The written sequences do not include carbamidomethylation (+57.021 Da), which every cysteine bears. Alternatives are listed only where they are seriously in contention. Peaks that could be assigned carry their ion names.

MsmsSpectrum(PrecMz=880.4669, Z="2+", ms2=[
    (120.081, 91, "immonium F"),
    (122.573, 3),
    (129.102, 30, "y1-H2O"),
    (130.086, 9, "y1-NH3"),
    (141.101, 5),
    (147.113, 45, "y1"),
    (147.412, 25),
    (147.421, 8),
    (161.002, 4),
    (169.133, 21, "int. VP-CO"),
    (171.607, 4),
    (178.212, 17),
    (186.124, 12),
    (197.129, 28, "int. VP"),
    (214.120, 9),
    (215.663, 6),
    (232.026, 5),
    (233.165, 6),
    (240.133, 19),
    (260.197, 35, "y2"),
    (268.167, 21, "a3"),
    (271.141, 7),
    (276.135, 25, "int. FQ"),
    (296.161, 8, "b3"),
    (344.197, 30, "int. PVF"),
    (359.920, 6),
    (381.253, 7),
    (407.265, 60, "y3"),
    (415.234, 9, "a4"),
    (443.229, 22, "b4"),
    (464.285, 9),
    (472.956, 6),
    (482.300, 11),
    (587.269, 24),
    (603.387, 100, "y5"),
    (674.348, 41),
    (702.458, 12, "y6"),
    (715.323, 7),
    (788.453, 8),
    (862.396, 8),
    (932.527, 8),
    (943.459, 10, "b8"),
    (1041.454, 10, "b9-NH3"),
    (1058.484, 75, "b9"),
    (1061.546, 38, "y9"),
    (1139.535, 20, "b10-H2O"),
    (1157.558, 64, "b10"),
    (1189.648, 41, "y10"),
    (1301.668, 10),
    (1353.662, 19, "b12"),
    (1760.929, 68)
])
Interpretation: (pyro)-QALFQKEDDVPVFLK - 99%
Mods: cyclisation to pyroglutamate on the N-terminus | Elemental formula: C83H126N18O24 | Cleavages seen: 10 of 14 | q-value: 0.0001 | Organism: Trichoplusia ni | Observed mass: 1758.919 Da | Stretches of unproven order: Q1-L3, E7-D8, P11-V12

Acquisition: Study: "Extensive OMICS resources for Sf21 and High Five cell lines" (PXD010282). The study covers Spodoptera frugiperda and Trichoplusia ni. Recorded for this sample: strain: High Five; material: cells; extract: tryptic peptides, high pH reversed-phase prefractionated; method: MaxQuant Andromeda peak list, HCD FTMS. Protease used: trypsin. Multiply charged fragments may be listed at their singly charged m/z, since the data were charge-deconvoluted.